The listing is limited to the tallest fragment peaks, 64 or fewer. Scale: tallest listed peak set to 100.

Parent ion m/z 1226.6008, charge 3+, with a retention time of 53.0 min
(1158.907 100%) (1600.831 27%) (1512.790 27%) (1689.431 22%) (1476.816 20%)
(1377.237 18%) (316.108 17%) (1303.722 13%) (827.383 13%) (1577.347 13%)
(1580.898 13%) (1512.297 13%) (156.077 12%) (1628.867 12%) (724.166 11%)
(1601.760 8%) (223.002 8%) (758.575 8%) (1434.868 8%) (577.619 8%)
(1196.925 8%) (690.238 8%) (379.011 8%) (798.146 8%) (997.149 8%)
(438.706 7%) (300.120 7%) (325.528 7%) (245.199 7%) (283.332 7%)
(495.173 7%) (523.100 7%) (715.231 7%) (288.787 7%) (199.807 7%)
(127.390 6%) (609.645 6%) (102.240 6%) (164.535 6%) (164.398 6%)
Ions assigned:
- 156.077: y1+ +H
- 316.108: y2+ +C(cam)
- 827.383: y7+
- 1158.907: y32+++
- 300.120: b3+ +SDP
Leading candidate: SDPPQEAAQFTSQVIILNHPGQISAGYSPVIDC(cam)H at M+1 (possible, 55%)
Neutral mass: 3676.781 Da (M+1 peak)

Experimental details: Material from Homo sapiens was analysed. The method of fragmentation was HCD.